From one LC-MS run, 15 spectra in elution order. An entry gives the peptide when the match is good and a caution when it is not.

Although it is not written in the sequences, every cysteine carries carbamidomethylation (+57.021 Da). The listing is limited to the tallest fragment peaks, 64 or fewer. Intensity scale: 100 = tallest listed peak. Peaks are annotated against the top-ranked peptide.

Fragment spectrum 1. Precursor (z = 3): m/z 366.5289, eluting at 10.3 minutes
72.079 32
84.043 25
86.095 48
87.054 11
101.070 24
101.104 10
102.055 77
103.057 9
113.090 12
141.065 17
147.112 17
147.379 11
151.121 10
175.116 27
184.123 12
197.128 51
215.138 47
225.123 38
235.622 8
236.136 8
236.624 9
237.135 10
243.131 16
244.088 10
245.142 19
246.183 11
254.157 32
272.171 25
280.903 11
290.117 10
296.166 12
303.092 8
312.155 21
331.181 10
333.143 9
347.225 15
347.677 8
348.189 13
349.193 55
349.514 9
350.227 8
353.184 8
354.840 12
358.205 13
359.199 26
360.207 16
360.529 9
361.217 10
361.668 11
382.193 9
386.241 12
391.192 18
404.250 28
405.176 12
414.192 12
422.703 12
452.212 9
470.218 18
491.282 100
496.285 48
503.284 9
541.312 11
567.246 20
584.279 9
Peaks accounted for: 175.12 -> y1+, 272.17 -> y2+, 359.20 -> y3+, 422.70 -> y7++, 254.16 -> b2+, 184.12 -> b3++, 496.29 -> b4+, 235.62 -> y4-H2O++, 584.28 -> y5-H2O+, 414.19 -> y7-NH3++, 237.14 -> b2-NH3+, 361.67 -> b6-NH3++, 360.53 -> precursor-H2O+++, 84.04 -> imm(E-H2O), 86.10 -> imm(L/I), 87.05 -> imm(N), 102.06 -> imm(E), 103.06 -> imm(E) iso1
Sequence: RPLENESPR (0.99)
Theoretical neutral mass: 1096.5625 Da | Mass error: +2.1 ppm | Protein match: Single-stranded DNA-binding protein (L484_022283, W9SGS7) | Precursor neutral mass: 1096.565 Da

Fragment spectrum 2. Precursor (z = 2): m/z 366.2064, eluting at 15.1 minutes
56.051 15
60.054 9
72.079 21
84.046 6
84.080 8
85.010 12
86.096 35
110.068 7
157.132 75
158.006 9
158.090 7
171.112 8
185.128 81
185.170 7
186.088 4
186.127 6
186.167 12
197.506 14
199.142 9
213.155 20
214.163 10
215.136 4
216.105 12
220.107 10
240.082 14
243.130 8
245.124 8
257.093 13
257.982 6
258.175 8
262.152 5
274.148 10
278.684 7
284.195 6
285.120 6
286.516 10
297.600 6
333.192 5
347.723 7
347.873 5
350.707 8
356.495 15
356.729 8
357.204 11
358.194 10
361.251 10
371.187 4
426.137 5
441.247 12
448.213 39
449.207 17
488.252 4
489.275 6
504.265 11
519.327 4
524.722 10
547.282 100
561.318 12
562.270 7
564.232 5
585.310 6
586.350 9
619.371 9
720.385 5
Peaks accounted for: 262.15 -> y2+, 333.19 -> y3+, 448.21 -> y4+, 547.28 -> y5+, 274.15 -> y5++, 185.13 -> b2+, 284.20 -> b3+, 158.09 -> y1-NH3+, 245.12 -> y2-NH3+, 157.13 -> a2+, 357.20 -> precursor-H2O++, 72.08 -> imm(V), 86.10 -> imm(L/I)
Sequence: ALVDASR (0.55)
Precursor neutral mass: 730.398 Da

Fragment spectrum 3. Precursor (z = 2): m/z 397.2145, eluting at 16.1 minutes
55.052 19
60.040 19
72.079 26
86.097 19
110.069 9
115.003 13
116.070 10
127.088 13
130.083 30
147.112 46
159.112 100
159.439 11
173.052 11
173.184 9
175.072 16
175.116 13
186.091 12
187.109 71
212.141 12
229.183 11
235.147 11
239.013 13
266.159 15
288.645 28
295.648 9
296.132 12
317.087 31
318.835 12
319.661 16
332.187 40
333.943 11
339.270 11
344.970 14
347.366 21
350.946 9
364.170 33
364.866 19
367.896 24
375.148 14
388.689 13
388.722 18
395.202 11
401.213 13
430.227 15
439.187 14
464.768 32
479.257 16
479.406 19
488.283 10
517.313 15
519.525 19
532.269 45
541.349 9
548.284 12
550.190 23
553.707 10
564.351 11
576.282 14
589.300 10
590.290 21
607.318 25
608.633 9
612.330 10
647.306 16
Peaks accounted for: 147.11 -> y1+, 332.19 -> y3+, 479.26 -> y4+, 607.32 -> y5+, 187.11 -> b2+, 647.31 -> b6+, 130.08 -> y1-NH3+, 590.29 -> y5-NH3+, 295.65 -> y5-NH3++, 159.11 -> a2+, 72.08 -> imm(V)
Sequence: SVQFGQK (0.80)
Precursor neutral mass: 792.414 Da

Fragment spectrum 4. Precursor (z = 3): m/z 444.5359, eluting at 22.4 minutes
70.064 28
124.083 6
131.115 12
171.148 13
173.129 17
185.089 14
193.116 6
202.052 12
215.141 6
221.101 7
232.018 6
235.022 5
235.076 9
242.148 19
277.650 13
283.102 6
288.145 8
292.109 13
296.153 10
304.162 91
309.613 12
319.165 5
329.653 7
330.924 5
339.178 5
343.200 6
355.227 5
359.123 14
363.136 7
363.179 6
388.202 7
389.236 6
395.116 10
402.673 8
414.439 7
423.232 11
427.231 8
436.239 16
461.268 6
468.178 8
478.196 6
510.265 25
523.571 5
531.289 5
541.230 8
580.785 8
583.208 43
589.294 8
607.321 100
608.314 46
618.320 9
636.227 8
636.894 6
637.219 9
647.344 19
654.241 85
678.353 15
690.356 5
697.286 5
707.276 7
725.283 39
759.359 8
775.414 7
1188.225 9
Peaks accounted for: 423.23 -> y3+, 510.27 -> y4+, 607.32 -> y5+, 304.16 -> y5++, 678.35 -> y6+, 468.18 -> b5+, 583.21 -> b6+, 292.11 -> b6++, 654.24 -> b7+, 725.28 -> b8+, 221.10 -> b2-H2O+, 283.10 -> b6-H2O++, 636.23 -> b7-H2O+, 707.28 -> b8-H2O+, 697.29 -> a8+, 185.09 -> int PS, 70.06 -> imm(P)
Sequence: HTGDGDAAPSFTR (0.99)
Theoretical neutral mass: 1330.5902 Da | Mass error: -3.2 ppm | Protein match: Cysteine proteinase inhibitor (L484_024003, W9RNY7) | Precursor neutral mass: 1330.586 Da

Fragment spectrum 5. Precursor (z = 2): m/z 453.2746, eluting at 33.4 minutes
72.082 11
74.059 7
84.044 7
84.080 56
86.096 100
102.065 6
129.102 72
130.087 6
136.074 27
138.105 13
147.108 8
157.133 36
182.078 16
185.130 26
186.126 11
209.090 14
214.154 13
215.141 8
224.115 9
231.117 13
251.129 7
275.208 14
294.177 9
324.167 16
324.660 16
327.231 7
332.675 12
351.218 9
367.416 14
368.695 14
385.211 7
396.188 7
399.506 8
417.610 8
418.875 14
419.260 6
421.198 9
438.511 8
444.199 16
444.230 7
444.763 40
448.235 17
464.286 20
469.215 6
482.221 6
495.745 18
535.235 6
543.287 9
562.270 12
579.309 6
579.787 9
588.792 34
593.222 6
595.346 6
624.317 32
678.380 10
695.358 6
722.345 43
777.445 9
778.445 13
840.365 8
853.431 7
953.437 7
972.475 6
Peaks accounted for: 294.18 -> y2+, 464.29 -> y4+, 579.31 -> y5+, 678.38 -> y6+, 777.45 -> y7+, 327.23 -> b3+, 129.10 -> y1-H2O+, 130.09 -> y1-NH3+, 595.35 -> b6-NH3+, 444.76 -> precursor-NH3++, 72.08 -> imm(V), 84.08 -> imm(K-NH3)
Sequence: KVVDVAFK (0.90)
Theoretical neutral mass: 904.5382 Da | Mass error: -3.9 ppm | Protein match: ATP synthase subunit d, mitochondrial (L484_014126, W9SNX9) | Precursor neutral mass: 904.535 Da

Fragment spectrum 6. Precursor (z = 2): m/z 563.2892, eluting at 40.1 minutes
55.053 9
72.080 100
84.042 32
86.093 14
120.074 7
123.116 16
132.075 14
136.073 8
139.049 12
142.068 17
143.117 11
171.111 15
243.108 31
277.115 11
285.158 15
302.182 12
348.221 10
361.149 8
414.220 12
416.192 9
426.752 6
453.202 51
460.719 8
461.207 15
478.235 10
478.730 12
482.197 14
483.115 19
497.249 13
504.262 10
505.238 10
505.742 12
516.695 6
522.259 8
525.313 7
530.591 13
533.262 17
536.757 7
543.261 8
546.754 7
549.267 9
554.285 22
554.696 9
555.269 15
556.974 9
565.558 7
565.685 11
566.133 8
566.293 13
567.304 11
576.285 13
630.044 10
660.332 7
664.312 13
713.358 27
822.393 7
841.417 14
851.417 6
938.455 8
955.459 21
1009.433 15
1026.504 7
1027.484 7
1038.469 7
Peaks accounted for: 453.20 -> y3+, 566.29 -> y4+, 713.36 -> y5+, 841.42 -> y6+, 955.46 -> y7+, 478.24 -> y7++, 1026.50 -> y8+, 171.11 -> b2+, 285.16 -> b3+, 549.27 -> y4-NH3+, 505.24 -> y8-NH3++, 543.26 -> b5-NH3+, 143.12 -> a2+, 554.29 -> precursor-H2O++, 243.11 -> int NQ, 72.08 -> imm(V), 86.09 -> imm(L/I), 136.07 -> imm(Y), 505.74 -> y8-NH3++ iso1
Sequence: VANQFIYDR (0.99)
Theoretical neutral mass: 1124.5615 Da | Mass error: +2.1 ppm | Protein match: mitochondrial processing peptidase (L484_021009, W9QID6) | Precursor neutral mass: 1124.564 Da

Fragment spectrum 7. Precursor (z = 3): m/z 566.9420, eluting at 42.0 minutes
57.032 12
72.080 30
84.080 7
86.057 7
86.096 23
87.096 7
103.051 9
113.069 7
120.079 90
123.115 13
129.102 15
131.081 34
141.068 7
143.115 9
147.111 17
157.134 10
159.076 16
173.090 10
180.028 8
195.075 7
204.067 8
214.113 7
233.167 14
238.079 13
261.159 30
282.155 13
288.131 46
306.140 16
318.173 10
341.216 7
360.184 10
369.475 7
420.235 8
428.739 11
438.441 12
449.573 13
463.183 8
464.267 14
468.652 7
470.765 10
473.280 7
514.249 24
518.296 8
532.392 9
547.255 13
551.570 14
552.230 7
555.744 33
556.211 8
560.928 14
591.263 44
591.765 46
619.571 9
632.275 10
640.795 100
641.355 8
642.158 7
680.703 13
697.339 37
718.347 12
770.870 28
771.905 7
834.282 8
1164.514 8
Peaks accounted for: 147.11 -> y1+, 261.16 -> y2+, 131.08 -> y2++, 318.17 -> y3+, 718.35 -> y6+, 555.74 -> y10++, 591.26 -> y11++, 640.80 -> y12++, 697.34 -> y13++, 770.87 -> y14++, 514.25 -> y14+++, 159.08 -> b2+, 306.14 -> b3+, 518.30 -> b5+, 129.10 -> y1-H2O+, 632.28 -> y12-NH3++, 141.07 -> b2-H2O+, 288.13 -> b3-H2O+, 560.93 -> precursor-H2O+++, 341.22 -> int IVAG, 72.08 -> imm(V), 84.08 -> imm(K-NH3), 86.10 -> imm(L/I), 120.08 -> imm(F), 591.77 -> y11++ iso1
Sequence: GTFIVAGGYDREDGNK (0.99)
Theoretical neutral mass: 1697.8009 Da | Mass error: +1.9 ppm | Precursor neutral mass: 1697.804 Da

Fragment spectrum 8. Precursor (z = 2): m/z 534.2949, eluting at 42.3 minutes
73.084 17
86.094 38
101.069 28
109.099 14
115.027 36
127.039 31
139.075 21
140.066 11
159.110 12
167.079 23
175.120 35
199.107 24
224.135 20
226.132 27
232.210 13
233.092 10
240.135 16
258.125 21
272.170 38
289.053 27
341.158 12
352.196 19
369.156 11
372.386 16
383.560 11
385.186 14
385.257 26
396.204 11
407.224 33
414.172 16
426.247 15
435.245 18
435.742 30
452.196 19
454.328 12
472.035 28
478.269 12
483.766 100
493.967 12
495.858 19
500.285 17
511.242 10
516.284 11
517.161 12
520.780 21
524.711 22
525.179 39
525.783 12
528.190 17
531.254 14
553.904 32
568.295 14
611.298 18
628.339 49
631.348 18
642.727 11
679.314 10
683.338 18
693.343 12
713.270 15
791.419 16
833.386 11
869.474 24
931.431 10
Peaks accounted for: 175.12 -> y1+, 272.17 -> y2+, 385.26 -> y3+, 500.29 -> y4+, 628.34 -> y5+, 869.47 -> y7+, 435.25 -> y7++, 483.77 -> y8++, 199.11 -> b2+, 683.34 -> b6+, 426.25 -> y7-H2O++, 525.78 -> precursor-NH3++, 86.09 -> imm(L/I)
Sequence: TPQLQDIPR (0.99)
Theoretical neutral mass: 1066.5771 Da | Mass error: -1.7 ppm | Protein match: DUF1421 domain-containing protein (L484_009824, W9STD6) | Precursor neutral mass: 1066.575 Da

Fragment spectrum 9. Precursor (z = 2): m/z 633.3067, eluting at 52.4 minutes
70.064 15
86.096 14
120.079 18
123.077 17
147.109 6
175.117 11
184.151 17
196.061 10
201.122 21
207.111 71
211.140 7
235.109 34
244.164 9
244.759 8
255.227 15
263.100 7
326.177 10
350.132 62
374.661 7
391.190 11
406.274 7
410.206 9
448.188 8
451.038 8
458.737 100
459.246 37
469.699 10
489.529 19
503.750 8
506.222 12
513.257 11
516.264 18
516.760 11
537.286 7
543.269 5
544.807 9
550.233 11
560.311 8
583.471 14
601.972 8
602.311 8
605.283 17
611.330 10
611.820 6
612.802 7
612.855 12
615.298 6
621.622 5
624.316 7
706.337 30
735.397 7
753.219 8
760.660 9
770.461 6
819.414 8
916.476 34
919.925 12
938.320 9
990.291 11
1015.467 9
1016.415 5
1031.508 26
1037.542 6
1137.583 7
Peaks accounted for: 175.12 -> y1+, 391.19 -> y3+, 506.22 -> y4+, 605.28 -> y5+, 706.34 -> y6+, 819.41 -> y7+, 410.21 -> y7++, 916.48 -> y8+, 458.74 -> y8++, 1031.51 -> y9+, 235.11 -> b2+, 350.13 -> b3+, 207.11 -> a2+, 201.12 -> int TV, 263.10 -> int FD, 70.06 -> imm(P), 86.10 -> imm(L/I), 120.08 -> imm(F)
Sequence: SFDPITVDTDR (0.99)
Theoretical neutral mass: 1264.5935 Da | Mass error: +4.2 ppm | Protein match: Protein disulfide-isomerase (L484_007658, W9RV77) | Precursor neutral mass: 1264.599 Da

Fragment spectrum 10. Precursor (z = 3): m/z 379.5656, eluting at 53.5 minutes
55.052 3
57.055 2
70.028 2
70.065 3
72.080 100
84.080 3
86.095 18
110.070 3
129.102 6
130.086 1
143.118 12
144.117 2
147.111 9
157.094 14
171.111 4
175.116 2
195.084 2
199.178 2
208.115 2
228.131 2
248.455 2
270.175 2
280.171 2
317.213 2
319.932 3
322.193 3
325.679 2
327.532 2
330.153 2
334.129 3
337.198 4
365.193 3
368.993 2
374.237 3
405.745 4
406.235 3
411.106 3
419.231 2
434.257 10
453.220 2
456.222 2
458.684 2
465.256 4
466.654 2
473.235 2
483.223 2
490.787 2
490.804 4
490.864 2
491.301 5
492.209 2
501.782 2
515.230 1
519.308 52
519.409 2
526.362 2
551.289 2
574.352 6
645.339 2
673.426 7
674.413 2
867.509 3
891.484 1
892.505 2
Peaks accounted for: 147.11 -> y1+, 317.21 -> y3+, 374.24 -> y4+, 574.35 -> y6+, 673.43 -> y7+, 405.75 -> y8++, 867.51 -> y9+, 434.26 -> y9++, 490.80 -> y10++, 327.53 -> y10+++, 519.31 -> y11++, 157.09 -> b2+, 325.68 -> b7++, 130.09 -> y1-NH3+, 129.10 -> a2+, 143.12 -> int GI-CO, 171.11 -> int GI, 365.19 -> int GIGH, 72.08 -> imm(V), 84.08 -> imm(K-NH3), 86.10 -> imm(L/I), 110.07 -> imm(H)
Sequence: VGIGHVSIGGLK (0.99)
Theoretical neutral mass: 1135.6713 Da | Mass error: +3.2 ppm | Protein match: Polyphenol oxidase (L484_012131, W9RDC2) | Precursor neutral mass: 1135.675 Da

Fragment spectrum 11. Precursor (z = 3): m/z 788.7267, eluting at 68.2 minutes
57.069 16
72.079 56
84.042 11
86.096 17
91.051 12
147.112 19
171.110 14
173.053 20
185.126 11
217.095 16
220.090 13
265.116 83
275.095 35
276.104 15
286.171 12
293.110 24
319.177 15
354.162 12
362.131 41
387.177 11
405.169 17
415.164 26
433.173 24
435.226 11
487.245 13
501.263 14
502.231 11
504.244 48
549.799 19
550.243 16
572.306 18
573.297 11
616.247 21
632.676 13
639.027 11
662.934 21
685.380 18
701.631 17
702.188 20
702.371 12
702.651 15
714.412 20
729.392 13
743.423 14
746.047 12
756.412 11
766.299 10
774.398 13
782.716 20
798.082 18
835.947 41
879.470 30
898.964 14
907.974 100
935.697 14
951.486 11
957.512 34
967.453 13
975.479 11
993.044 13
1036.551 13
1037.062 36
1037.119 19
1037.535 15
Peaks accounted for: 147.11 -> y1+, 501.26 -> y5+, 572.31 -> y11++, 685.38 -> y13++, 835.95 -> y16++, 879.47 -> y17++, 907.97 -> y18++, 957.51 -> y19++, 993.04 -> y20++, 1036.55 -> y21++, 293.11 -> b2+, 550.24 -> b5+, 898.96 -> y18-H2O++, 362.13 -> b3-H2O+, 433.17 -> b4-H2O+, 265.12 -> a2+, 171.11 -> int AV, 185.13 -> int LA, 72.08 -> imm(V), 86.10 -> imm(L/I)
Sequence: EYSAVGSDVSLLASDQLKPGEAK (0.90)
Theoretical neutral mass: 2363.1856 Da | Mass error: -11.6 ppm | Protein match: Putative Xaa-Pro aminopeptidase P (L484_009039, W9RAY7) | Precursor neutral mass: 2363.158 Da

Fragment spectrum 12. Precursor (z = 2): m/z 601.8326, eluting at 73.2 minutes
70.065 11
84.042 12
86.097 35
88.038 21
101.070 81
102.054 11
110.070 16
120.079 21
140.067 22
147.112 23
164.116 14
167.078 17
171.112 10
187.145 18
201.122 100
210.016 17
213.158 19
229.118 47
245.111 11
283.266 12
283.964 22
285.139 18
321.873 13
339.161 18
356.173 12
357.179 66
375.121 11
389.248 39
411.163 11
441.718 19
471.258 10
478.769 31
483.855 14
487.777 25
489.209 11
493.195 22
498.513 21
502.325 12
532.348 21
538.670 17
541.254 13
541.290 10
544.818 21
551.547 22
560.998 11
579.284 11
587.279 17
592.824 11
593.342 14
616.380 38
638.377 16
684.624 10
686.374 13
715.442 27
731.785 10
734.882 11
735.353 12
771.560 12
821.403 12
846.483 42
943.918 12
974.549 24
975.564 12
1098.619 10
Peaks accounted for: 389.25 -> y3+, 502.33 -> y4+, 616.38 -> y5+, 715.44 -> y6+, 846.48 -> y7+, 974.55 -> y8+, 487.78 -> y8++, 229.12 -> b2+, 357.18 -> b3+, 587.28 -> b5+, 478.77 -> y8-H2O++, 339.16 -> b3-H2O+, 88.04 -> a1+, 201.12 -> a2+, 592.82 -> precursor-H2O++, 86.10 -> imm(L/I), 101.07 -> imm(Q)
Sequence: DLQMVNLTLR (0.99)
Theoretical neutral mass: 1201.6489 Da | Mass error: +1.5 ppm | Protein match: Prohibitin (L484_017655, W9S8G3) | Precursor neutral mass: 1201.651 Da

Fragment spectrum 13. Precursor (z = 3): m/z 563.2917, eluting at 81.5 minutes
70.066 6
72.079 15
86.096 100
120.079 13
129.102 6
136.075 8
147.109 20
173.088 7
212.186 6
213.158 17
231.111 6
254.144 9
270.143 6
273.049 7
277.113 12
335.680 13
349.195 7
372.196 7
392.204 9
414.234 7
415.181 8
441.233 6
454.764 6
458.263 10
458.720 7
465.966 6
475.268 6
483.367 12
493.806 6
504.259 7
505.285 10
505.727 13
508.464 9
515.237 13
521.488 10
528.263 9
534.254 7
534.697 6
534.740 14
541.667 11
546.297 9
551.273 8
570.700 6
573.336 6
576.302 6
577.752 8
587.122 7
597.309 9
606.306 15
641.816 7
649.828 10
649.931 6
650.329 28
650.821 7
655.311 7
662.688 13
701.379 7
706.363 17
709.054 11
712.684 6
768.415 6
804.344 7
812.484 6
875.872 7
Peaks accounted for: 573.34 -> y5+, 504.26 -> y9++, 606.31 -> y11++, 649.83 -> y12++, 706.36 -> y13++, 277.11 -> b2+, 534.25 -> b5+, 597.31 -> y11-H2O++, 372.20 -> b3-H2O+, 72.08 -> imm(V), 86.10 -> imm(L/I), 120.08 -> imm(F)
Sequence: EFLSGFFDTAVGNKR (0.90)
Theoretical neutral mass: 1686.8366 Da | Mass error: +9.9 ppm | Protein match: Probable bifunctional methylthioribulose-1-phosphate dehydratase/enolase-phosphatase E1 (L484_011320, W9R946) | Precursor neutral mass: 1686.853 Da

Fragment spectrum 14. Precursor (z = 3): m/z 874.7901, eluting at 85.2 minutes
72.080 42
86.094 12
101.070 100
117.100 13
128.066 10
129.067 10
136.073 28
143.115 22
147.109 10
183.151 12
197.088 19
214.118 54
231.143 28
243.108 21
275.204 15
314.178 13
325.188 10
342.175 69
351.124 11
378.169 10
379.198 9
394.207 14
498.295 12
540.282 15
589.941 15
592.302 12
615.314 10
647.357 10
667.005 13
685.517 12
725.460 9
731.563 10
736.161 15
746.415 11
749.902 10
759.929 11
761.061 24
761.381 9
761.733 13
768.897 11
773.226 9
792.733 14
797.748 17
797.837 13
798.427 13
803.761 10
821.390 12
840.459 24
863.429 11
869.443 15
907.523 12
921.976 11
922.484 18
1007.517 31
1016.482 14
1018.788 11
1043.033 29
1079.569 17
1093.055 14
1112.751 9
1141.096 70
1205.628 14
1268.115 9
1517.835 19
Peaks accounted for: 275.20 -> y2+, 746.42 -> y6+, 1079.57 -> y9+, 540.28 -> y9++, 840.46 -> y14++, 921.98 -> y15++, 1007.52 -> y17++, 1043.03 -> y18++, 1141.10 -> y20++, 761.06 -> y20+++, 214.12 -> b2+, 342.18 -> b3+, 615.31 -> y5-H2O+, 197.09 -> b2-NH3+, 592.30 -> b6-NH3+, 314.18 -> a3+, 129.07 -> int AG, 243.11 -> int NQ, 325.19 -> int QPV, 72.08 -> imm(V), 86.09 -> imm(L/I), 101.07 -> imm(Q), 136.07 -> imm(Y), 922.48 -> y15++ iso1
Sequence: VNQPVAGNYYPLNLGIYIQDDKK (0.90)
Theoretical neutral mass: 2621.3490 Da | Mass error: -0.2 ppm | Protein match: Lysosomal alpha-mannosidase (L484_008686, W9R0K3) | Precursor neutral mass: 2621.348 Da

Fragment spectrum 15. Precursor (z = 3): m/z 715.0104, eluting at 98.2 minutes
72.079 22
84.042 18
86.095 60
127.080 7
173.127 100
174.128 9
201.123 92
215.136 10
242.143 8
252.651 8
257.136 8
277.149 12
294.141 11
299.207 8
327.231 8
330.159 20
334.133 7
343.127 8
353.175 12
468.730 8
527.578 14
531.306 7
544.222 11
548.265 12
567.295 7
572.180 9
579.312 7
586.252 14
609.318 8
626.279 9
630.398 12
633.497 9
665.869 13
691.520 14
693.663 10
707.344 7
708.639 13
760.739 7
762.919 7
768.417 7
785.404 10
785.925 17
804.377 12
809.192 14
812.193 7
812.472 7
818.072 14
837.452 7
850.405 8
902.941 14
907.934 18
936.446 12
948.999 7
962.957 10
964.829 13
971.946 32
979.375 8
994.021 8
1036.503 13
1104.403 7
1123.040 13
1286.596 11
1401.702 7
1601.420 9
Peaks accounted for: 707.34 -> y5+, 1036.50 -> y8+, 1286.60 -> y10+, 785.40 -> y13++, 971.95 -> y16++, 201.12 -> b2+, 330.16 -> b3+, 277.15 -> y2-NH3+, 804.38 -> y6-H2O+, 962.96 -> y16-H2O++, 173.13 -> a2+, 86.10 -> imm(L/I)
Sequence: SLEDEGLIYSTIDEFHFK (0.90)
Theoretical neutral mass: 2142.0157 Da | Mass error: -3.0 ppm | Protein match: Replication factor A protein 2 (L484_004426, W9RJ75) | Precursor neutral mass: 2142.009 Da

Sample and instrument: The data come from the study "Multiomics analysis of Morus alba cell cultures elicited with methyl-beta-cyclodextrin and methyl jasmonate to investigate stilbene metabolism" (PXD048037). The biological material was derived from Morus alba. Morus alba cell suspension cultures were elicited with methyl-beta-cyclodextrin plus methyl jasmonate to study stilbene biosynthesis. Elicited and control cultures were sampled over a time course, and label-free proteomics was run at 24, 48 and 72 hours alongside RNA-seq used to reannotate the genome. The sample: material: suspension culture cells; extract: total protein, phenol extraction, tryptic digest. Peptides were generated by digestion with trypsin. Mass spectrometer 6550 iFunnel Q-TOF LC/MS, fragmentation CID.